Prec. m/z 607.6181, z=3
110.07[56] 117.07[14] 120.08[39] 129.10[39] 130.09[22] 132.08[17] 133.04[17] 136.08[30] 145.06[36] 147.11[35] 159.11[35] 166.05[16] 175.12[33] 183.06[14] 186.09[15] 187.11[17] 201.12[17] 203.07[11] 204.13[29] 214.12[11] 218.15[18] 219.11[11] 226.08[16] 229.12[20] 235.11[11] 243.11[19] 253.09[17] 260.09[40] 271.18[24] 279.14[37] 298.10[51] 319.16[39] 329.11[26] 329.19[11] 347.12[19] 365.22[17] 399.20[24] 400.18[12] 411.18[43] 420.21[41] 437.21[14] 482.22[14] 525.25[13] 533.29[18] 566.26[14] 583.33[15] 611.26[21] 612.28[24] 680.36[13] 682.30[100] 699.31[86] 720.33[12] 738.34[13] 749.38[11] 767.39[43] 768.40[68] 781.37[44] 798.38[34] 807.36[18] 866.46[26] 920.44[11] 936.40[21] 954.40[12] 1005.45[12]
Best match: C[+57.0215]HIAEAVNQVSSC[+57.0215]FAK
Match probability: 99%
Other possibilities: -
Precursor error: -1.1 ppm; Matched intensity: 42%; Backbone bonds with an ion: 13 of 15; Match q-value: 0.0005; Precursor neutral mass: 1819.832 Da
Annotated peaks: y1 +K at 147.11; y2 +A at 218.15; y3 +F at 365.22; y4 +C[+57.0215] at 525.25; y5 +S at 612.28; y6 +S at 699.31; y7 +V at 798.38; b2 +C[+57.0215]H at 298.10; b3 +I at 411.18; b4 +A at 482.22; b5 +E at 611.26; b6 +A at 682.30; b7 +V at 781.37; y1-H2O at 129.10; y1-NH3 at 130.09; y2-NH3 at 201.12; a1 at 133.04; immonium H at 110.07; immonium F at 120.08

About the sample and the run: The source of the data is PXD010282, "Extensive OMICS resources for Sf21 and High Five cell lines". The study's record names Spodoptera frugiperda and Trichoplusia ni. Sample details: strain: Sf21; material: cells; extract: tryptic peptides, high pH reversed-phase prefractionated; method: MaxQuant Andromeda peak list, HCD FTMS. Digestion: trypsin. Multiply charged fragments may be listed at their singly charged m/z, since the data were charge-deconvoluted.